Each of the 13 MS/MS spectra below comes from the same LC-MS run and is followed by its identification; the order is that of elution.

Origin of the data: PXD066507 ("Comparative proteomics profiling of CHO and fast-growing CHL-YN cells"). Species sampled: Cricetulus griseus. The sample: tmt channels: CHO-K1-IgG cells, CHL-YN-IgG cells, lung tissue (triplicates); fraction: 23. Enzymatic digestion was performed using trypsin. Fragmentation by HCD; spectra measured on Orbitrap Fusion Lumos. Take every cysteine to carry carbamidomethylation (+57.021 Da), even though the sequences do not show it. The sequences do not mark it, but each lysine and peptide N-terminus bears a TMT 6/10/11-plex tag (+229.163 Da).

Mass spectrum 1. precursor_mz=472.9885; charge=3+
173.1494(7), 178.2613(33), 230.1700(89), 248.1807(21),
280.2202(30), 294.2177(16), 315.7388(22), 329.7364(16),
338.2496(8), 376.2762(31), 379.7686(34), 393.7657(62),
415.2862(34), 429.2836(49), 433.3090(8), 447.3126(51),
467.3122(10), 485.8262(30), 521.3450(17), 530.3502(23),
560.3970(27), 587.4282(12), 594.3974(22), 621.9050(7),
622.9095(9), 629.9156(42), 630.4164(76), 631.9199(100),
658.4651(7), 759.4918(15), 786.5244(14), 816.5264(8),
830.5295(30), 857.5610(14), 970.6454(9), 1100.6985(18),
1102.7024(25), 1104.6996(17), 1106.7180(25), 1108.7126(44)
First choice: KAQALAK
How sure: 99%
Neutral mass: 1415.944 Da
Interpreted peaks: 230.1700 -> tag ion, 294.2177 -> b1++, 329.7364 -> b2++, 376.2762 -> y1, 393.7657 -> b3++, 429.2836 -> b4++, 447.3126 -> y2, 467.3122 -> prec-NH3+++, 485.8262 -> b5++, 521.3450 -> b6++, 560.3970 -> y3, 587.4282 -> b1, 658.4651 -> b2, 759.4918 -> y5, 786.5244 -> b3, 830.5295 -> y6, 857.5610 -> b4, 970.6454 -> b5

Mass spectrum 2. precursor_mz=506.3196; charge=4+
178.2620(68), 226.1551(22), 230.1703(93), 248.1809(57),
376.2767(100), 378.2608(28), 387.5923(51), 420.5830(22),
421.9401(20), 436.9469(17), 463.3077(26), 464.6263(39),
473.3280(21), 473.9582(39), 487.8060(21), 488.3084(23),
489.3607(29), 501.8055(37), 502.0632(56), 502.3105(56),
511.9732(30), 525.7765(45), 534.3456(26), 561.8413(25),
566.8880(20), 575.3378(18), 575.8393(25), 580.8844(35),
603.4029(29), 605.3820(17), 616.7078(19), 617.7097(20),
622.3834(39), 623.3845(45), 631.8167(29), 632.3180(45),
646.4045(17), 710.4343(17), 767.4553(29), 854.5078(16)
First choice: KKSEMQNLK
How sure: 98%
Neutral mass: 2021.249 Da
Interpreted peaks: 230.1703 -> tag ion, 376.2767 -> y1, 387.5923 -> b4+++, 473.9582 -> b6+++, 489.3607 -> y2, 502.0632 -> prec-NH3++++, 502.3105 -> prec-NH3++++ isotope, 511.9732 -> b7+++, 580.8844 -> b4++, 603.4029 -> y3, 646.4045 -> b5++, 710.4343 -> b6++, 767.4553 -> b7++

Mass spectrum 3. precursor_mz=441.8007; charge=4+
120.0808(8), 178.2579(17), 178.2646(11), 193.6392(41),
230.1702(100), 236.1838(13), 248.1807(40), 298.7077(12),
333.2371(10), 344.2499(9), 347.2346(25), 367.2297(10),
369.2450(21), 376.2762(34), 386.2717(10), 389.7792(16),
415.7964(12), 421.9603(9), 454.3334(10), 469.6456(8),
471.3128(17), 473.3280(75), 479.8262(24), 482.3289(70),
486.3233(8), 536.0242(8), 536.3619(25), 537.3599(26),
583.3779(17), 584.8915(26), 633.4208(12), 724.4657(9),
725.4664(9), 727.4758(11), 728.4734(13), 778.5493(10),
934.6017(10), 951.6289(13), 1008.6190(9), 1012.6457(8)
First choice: RLPPIQKPK
How sure: 99%
Neutral mass: 1763.174 Da
Interpreted peaks: 193.6392 -> b1++, 230.1702 -> tag ion, 298.7077 -> b3++, 347.2346 -> b4++, 376.2762 -> y1, 386.2717 -> b1, 415.7964 -> y3++, 471.3128 -> y4-NH3++, 473.3280 -> y2, 479.8262 -> y4++, 482.3289 -> b2-NH3, 486.3233 -> internal-QK, 583.3779 -> internal-QKP, 584.8915 -> y6++, 633.4208 -> y7++, 934.6017 -> b6

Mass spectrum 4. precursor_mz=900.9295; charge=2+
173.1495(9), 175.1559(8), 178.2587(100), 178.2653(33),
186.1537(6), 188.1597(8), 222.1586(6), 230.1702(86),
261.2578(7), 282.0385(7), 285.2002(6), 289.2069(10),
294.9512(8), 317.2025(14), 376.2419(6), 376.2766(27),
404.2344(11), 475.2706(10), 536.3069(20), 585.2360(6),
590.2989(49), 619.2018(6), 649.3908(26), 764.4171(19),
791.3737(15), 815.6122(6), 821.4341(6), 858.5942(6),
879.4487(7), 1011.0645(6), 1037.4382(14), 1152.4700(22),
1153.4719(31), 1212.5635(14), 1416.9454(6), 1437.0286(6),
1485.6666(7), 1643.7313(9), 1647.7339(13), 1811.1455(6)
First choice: SSADSNMDDICK
How sure: 99%
Neutral mass: 1799.844 Da
Interpreted peaks: 230.1702 -> tag ion, 289.2069 -> a1, 317.2025 -> b1, 376.2419 -> a2, 376.2766 -> y1, 404.2344 -> b2, 475.2706 -> b3, 536.3069 -> y2, 590.2989 -> b4, 649.3908 -> y3, 764.4171 -> y4, 791.3737 -> b6, 879.4487 -> y5, 1037.4382 -> b8, 1152.4700 -> b9, 1153.4719 -> b9 isotope

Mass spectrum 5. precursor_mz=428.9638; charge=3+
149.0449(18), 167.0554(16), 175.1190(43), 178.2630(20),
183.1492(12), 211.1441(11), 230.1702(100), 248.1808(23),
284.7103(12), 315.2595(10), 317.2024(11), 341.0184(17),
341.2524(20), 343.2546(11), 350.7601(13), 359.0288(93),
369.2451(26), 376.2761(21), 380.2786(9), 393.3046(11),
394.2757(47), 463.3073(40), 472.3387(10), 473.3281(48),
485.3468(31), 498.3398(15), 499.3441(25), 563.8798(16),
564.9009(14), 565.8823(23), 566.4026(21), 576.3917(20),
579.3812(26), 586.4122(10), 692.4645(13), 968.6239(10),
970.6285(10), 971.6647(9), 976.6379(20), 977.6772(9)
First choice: RPLLLSK
How sure: 90%
Neutral mass: 1283.870 Da
Interpreted peaks: 230.1702 -> tag ion, 376.2761 -> y1, 463.3073 -> y2, 576.3917 -> y3, 579.3812 -> b3-NH3, 692.4645 -> b4-NH3

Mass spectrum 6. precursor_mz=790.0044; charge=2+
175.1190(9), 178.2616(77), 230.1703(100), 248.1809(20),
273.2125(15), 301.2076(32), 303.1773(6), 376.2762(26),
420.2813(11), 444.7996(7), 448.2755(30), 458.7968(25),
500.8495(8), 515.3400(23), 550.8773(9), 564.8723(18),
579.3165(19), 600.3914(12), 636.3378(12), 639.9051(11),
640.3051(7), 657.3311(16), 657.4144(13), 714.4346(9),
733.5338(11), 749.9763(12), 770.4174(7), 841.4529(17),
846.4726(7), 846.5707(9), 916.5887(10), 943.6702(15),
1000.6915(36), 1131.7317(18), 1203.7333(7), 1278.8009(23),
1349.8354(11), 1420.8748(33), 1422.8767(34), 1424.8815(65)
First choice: AFMGPLKK
How sure: 99%
Neutral mass: 1577.994 Da
Interpreted peaks: 230.1703 -> tag ion, 273.2125 -> a1, 301.2076 -> b1, 376.2762 -> y1, 420.2813 -> a2, 448.2755 -> b2, 500.8495 -> y5++, 579.3165 -> b3, 636.3378 -> b4, 639.9051 -> y7++, 733.5338 -> y2, 846.4726 -> b6, 943.6702 -> y4, 1000.6915 -> y5, 1131.7317 -> y6, 1203.7333 -> b7, 1278.8009 -> y7

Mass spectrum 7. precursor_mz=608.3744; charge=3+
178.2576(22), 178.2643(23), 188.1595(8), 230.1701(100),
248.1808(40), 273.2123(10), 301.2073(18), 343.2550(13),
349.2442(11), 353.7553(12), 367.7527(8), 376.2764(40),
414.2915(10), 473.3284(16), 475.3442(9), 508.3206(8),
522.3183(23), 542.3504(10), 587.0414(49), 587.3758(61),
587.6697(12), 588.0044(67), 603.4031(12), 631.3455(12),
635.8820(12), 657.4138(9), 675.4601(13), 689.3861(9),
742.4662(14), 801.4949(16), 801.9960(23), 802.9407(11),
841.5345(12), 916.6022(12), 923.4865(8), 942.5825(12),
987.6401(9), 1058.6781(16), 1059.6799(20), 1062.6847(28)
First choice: FKM[Oxidation]PEINIK
How sure: 90%
Neutral mass: 1822.101 Da
Interpreted peaks: 230.1701 -> tag ion, 349.2442 -> a1, 367.7527 -> b2++, 376.2764 -> y1, 587.0414 -> prec-CH4SO+++, 587.3758 -> prec-CH4SO+++ isotope, 603.4031 -> y3, 942.5825 -> y6

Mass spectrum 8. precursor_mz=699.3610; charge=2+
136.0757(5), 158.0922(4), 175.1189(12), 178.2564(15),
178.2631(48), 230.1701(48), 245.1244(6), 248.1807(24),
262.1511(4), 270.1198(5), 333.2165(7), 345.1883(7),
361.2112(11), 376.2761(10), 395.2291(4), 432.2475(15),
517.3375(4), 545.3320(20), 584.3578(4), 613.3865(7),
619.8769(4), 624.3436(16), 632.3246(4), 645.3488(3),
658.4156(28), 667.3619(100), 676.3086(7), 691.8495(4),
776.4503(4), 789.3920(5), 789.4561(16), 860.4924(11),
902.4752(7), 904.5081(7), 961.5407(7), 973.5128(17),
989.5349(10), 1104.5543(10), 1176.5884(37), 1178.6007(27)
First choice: MALLMAEM[Oxidation]SR
How sure: 99%
Neutral mass: 1396.707 Da
Interpreted peaks: 158.0922 -> y1-NH3, 175.1189 -> y1, 230.1701 -> tag ion, 245.1244 -> y2-NH3, 262.1511 -> y2, 333.2165 -> a1, 345.1883 -> y3-CH4SO, 361.2112 -> b1, 432.2475 -> b2, 517.3375 -> a3, 545.3320 -> b3, 658.4156 -> b4, 667.3619 -> prec-CH4SO++, 676.3086 -> y6-CH4SO, 789.3920 -> y7-CH4SO, 789.4561 -> b5, 860.4924 -> b6, 902.4752 -> y8-CH4SO, 961.5407 -> a7, 973.5128 -> y9-CH4SO, 989.5349 -> b7

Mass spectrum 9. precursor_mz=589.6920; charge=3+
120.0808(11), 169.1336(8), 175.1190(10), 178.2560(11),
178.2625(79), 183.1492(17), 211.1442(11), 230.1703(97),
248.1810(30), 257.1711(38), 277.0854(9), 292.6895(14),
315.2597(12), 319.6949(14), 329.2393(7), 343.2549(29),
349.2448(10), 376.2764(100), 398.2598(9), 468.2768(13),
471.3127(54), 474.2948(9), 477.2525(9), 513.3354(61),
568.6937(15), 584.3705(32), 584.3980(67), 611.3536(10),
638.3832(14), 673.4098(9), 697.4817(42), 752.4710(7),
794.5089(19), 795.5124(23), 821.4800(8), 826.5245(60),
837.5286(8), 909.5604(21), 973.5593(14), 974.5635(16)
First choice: LQILEM[Oxidation]PLAHK
How sure: 99%
Neutral mass: 1766.054 Da
Interpreted peaks: 183.1492 -> internal-PL-CO, 211.1442 -> internal-PL, 230.1703 -> tag ion, 257.1711 -> y2++, 277.0854 -> internal-EM[Oxidation], 292.6895 -> y3++, 315.2597 -> a1, 343.2549 -> b1, 376.2764 -> y1, 471.3127 -> b2, 513.3354 -> y2, 584.3705 -> y3, 584.3980 -> b3, 697.4817 -> b4, 794.5089 -> y5, 826.5245 -> b5, 909.5604 -> b6-CH4SO, 973.5593 -> b6, 974.5635 -> b6 isotope

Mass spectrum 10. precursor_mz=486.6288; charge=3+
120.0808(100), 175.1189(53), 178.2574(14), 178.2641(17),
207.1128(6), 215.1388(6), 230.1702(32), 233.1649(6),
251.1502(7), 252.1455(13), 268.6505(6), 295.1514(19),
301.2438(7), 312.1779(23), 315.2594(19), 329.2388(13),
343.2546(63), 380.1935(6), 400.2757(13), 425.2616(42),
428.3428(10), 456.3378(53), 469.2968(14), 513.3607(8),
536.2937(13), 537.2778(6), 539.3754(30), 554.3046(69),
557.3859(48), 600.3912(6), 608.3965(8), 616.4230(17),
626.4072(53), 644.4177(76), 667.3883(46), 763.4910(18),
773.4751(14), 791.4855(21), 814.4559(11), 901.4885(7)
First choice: LITSFLELHR
How sure: 99%
Neutral mass: 1456.865 Da
Interpreted peaks: 120.0808 -> imm. F, 175.1189 -> y1, 215.1388 -> internal-IT, 230.1702 -> tag ion, 251.1502 -> internal-LH, 268.6505 -> y4-H2O++, 295.1514 -> y2-NH3, 312.1779 -> y2, 315.2594 -> a1, 343.2546 -> b1, 380.1935 -> internal-ELH, 425.2616 -> y3, 428.3428 -> a2, 456.3378 -> b2, 536.2937 -> y4-H2O, 537.2778 -> y4-NH3, 539.3754 -> b3-H2O, 554.3046 -> y4, 557.3859 -> b3, 616.4230 -> a4, 626.4072 -> b4-H2O, 644.4177 -> b4, 667.3883 -> y5, 763.4910 -> a5, 773.4751 -> b5-H2O, 791.4855 -> b5, 814.4559 -> y6, 901.4885 -> y7

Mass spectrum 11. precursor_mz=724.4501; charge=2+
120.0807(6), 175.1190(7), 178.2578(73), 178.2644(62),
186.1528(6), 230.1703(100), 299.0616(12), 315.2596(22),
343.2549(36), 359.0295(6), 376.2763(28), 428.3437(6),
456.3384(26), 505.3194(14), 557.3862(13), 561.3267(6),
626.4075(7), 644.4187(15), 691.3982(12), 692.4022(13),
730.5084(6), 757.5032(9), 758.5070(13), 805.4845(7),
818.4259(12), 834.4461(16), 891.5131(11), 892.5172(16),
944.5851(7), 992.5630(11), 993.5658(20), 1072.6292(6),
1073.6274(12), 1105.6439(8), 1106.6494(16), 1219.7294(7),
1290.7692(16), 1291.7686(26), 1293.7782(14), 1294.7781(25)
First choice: LLTSLWEK
How sure: 99%
Neutral mass: 1446.886 Da
Interpreted peaks: 230.1703 -> tag ion, 315.2596 -> a1, 343.2549 -> b1, 376.2763 -> y1, 428.3437 -> a2, 456.3384 -> b2, 505.3194 -> y2, 557.3862 -> b3, 626.4075 -> b4-H2O, 644.4187 -> b4, 691.3982 -> y3, 757.5032 -> b5, 891.5131 -> y5, 992.5630 -> y6, 1072.6292 -> b7, 1105.6439 -> y7

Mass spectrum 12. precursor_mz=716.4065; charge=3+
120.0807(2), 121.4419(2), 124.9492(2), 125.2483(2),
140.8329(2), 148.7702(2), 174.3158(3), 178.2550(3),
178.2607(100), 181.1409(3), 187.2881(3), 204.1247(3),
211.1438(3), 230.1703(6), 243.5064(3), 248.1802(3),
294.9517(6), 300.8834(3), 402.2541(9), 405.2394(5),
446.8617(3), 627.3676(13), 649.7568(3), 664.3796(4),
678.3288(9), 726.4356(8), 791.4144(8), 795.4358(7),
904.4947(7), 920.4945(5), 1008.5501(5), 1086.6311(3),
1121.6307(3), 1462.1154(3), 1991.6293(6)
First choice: ATPQVTQALNVLTTTFGR
How sure: 90%
Neutral mass: 2146.198 Da
Interpreted peaks: 120.0807 -> imm. F, 230.1703 -> tag ion, 402.2541 -> b2, 627.3676 -> b4, 726.4356 -> b5, 795.4358 -> y7, 1008.5501 -> y9, 1121.6307 -> y10

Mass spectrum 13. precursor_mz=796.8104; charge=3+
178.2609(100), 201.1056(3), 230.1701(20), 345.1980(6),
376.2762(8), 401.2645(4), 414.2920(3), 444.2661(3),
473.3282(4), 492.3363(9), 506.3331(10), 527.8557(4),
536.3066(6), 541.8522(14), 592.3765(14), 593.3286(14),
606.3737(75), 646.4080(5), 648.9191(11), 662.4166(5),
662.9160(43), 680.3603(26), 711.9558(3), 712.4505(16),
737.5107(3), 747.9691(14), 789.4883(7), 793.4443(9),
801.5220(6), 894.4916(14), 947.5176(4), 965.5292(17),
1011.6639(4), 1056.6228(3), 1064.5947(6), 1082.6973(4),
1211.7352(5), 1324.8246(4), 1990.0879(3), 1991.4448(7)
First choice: DVKPIAELVATLSGCK
How sure: 99%
Neutral mass: 2387.409 Da
Interpreted peaks: 230.1701 -> tag ion, 345.1980 -> b1, 376.2762 -> y1, 401.2645 -> b3++, 444.2661 -> b2, 506.3331 -> b5++, 536.3066 -> y2, 541.8522 -> b6++, 593.3286 -> y3, 606.3737 -> b7++, 662.9160 -> b8++, 680.3603 -> y4, 712.4505 -> b9++, 747.9691 -> b10++, 789.4883 -> b11-H2O++, 793.4443 -> y5, 801.5220 -> b3, 894.4916 -> y6, 947.5176 -> y7-H2O, 965.5292 -> y7, 1011.6639 -> b5, 1064.5947 -> y8, 1082.6973 -> b6, 1211.7352 -> b7, 1324.8246 -> b8